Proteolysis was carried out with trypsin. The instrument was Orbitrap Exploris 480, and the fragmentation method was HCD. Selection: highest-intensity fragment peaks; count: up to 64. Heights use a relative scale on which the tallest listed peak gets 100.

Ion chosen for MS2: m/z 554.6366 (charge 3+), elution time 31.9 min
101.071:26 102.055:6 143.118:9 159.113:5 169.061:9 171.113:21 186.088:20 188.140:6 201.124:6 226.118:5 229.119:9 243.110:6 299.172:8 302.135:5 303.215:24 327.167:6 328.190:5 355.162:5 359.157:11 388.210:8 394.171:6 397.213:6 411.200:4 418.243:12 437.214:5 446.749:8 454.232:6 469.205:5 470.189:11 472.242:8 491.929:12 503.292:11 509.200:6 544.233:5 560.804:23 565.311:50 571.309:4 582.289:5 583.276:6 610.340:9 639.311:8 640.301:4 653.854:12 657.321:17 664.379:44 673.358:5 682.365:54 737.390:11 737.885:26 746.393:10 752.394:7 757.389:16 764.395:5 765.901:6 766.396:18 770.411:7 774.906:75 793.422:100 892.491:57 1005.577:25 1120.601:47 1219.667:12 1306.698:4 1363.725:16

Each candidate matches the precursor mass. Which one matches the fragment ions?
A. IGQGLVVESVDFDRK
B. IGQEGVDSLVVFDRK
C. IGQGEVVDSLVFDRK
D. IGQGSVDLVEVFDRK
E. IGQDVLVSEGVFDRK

D.

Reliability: 0.99
Explained peaks: 303.215 y2, 418.243 y3, 565.311 y4, 664.379 y5, 793.422 y6, 397.213 y6++, 892.491 y7, 446.749 y7++, 1005.577 y8, 503.292 y8++, 1120.601 y9, 560.804 y9++, 1219.667 y10, 610.340 y10++, 1306.698 y11, 653.854 y11++, 1363.725 y12, 682.365 y12++, 746.393 y13++, 774.906 y14++, 171.113 b2, 299.172 b3, 657.321 b7, 770.411 b8, 388.210 y6-H2O++, 673.358 y12-H2O++, 737.390 y13-H2O++, 737.885 y13-NH3++, 765.901 y14-H2O++, 766.396 y14-NH3++, 639.311 b7-H2O, 640.301 b7-NH3, 752.394 b8-H2O, 143.118 a2, 186.088 int. GQ, 201.124 int. DL-CO, 229.119 int. DL, 243.110 int. GQG, 302.135 int. SVD, 328.190 int. VDL, 359.157 int. GSVD, 101.071 immonium Q, 102.055 immonium E